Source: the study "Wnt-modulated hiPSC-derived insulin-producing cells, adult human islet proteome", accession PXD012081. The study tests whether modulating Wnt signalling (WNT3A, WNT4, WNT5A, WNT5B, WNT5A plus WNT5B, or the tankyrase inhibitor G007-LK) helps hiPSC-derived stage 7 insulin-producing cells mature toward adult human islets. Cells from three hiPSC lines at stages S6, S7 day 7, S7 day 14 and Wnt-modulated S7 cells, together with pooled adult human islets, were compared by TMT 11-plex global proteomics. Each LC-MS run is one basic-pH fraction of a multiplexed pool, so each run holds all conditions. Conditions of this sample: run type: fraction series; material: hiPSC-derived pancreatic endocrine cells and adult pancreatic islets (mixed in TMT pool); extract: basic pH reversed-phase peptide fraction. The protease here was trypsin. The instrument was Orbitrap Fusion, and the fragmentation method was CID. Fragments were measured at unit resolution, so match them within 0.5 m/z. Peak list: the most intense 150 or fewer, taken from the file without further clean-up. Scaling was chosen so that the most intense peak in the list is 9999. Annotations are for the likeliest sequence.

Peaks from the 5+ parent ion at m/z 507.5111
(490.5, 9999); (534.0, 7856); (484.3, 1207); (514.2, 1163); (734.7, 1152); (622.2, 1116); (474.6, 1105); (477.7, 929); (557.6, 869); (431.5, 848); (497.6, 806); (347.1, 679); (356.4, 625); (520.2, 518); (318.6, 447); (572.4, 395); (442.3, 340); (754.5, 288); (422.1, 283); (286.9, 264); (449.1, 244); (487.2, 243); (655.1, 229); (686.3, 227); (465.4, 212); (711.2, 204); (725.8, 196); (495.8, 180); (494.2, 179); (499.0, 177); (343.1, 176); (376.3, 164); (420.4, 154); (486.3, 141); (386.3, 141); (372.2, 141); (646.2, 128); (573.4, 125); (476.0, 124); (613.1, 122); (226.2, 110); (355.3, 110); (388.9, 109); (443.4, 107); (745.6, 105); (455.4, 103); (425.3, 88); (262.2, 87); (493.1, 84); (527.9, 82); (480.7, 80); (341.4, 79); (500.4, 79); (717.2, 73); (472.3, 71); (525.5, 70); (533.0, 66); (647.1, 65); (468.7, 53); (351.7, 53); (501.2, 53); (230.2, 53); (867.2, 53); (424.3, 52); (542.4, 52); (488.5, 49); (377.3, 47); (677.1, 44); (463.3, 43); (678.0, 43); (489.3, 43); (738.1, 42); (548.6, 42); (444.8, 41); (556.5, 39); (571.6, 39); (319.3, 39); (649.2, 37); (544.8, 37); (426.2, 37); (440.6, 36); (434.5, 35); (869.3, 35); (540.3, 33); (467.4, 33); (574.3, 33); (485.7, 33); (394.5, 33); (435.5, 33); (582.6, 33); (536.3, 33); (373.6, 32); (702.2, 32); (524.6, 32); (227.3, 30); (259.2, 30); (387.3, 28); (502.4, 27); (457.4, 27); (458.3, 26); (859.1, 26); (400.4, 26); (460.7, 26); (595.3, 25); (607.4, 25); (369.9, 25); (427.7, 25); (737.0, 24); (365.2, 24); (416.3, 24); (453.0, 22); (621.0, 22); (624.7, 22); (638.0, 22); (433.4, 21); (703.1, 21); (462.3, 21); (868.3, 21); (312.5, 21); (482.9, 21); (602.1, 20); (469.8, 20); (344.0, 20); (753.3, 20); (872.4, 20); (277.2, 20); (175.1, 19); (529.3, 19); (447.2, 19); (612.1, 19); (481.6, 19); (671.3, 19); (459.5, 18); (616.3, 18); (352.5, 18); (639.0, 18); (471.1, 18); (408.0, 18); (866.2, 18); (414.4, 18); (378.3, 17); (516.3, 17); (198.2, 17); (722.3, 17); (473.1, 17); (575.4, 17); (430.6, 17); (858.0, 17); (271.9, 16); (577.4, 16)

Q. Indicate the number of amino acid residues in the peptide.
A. The peptide has 14 residues.

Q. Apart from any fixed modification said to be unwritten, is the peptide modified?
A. Yes, the peptide carries a TMT 6/10/11-plex tag on the N-terminus, a TMT 6/10/11-plex tag on K1, a TMT 6/10/11-plex tag on K11 and a TMT 6/10/11-plex tag on K14.

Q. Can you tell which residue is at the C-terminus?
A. Lysine (K)

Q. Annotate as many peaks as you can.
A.
* 572.4 = y3 +PVK[TMT6plex]
* 286.9 = y3++
* 465.4 = y4++ +K[TMT6plex]
* 514.2 = y5++ +P
* 557.6 = y6++ +S
* 622.2 = y7++ +E
* 686.3 = y8++ +Q
* 734.7 = y9++ +P
* 477.7 = b4++
* 534.0 = b5++ +I
* 431.5 = b7+++ +PQ
* 711.2 = b8++ +E
* 474.6 = b8+++
* 754.5 = b9++ +S
* 484.3 = y9-H2O+++ or y9-NH3+++
* 573.4 = y3 M+1

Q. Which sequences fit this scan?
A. [TMT6plex]-K[TMT6plex]DHNIPQESPK[TMT6plex]PVK[TMT6plex]
Estimated confidence: 0.99

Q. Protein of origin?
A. Isoform 2 of Myosin-10 (MYH10, P35580-2), residues 206 to 219 (other genes whose proteins hold it: 1).

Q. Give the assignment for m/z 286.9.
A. m/z 286.9 is identified as y3++, representing the last 3 residues (PVK), charge 2+.

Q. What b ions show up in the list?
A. b4, b5, b7, b8 and b9.

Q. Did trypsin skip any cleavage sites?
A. 1; cleavage was missed after K1.